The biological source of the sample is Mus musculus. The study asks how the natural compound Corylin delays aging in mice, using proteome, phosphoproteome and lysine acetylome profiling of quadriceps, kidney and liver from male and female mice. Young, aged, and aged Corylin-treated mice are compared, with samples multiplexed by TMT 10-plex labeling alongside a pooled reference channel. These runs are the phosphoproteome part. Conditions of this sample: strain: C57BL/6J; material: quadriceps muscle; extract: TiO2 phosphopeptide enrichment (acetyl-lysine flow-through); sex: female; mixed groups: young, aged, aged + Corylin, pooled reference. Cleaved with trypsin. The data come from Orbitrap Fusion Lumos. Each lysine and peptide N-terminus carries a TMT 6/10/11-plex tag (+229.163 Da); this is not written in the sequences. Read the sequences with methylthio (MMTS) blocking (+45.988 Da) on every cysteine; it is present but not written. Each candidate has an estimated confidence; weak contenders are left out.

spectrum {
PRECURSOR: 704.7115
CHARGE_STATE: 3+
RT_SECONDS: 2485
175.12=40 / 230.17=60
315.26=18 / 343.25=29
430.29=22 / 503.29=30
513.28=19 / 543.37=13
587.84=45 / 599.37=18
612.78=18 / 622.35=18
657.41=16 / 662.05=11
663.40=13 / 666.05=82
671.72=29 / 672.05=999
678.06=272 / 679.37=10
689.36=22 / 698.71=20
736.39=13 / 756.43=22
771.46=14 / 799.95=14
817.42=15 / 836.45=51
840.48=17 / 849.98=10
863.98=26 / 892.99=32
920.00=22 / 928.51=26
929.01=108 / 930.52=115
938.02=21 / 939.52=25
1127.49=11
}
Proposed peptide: LSINNS[+79.9663]KQGESQLR
Assignment confidence: almost certain
Modifications: phosphorylation on S6
Error: -0.7 ppm
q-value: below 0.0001
Source protein: Titin (Ttn, A2ASS6)
Taxon: Mus musculus
Order taken from the database: G9-E10, S11-L13
Identified fragments: 175.12: y1+; 503.29: y4+; 689.36: y6+; 817.42: y7+; 587.84: y8++; 343.25: b1+; 430.29: b2+; 543.37: b3+; 657.41: b4+; 771.46: b5+; 622.35: y9-H3PO4++; 679.37: y10-H3PO4++; 736.39: y11-H3PO4++; 836.45: y13-H3PO4++; 840.48: b6-H3PO4+; 599.37: b7-H3PO4++; 663.40: b8-H3PO4++; 756.43: b10-H3PO4++; 799.95: b11-H3PO4++; 863.98: b12-H3PO4++; 315.26: a1+; 672.05: prec-H3PO4+++; 698.71: prec-H2O+++; 230.17: tag ion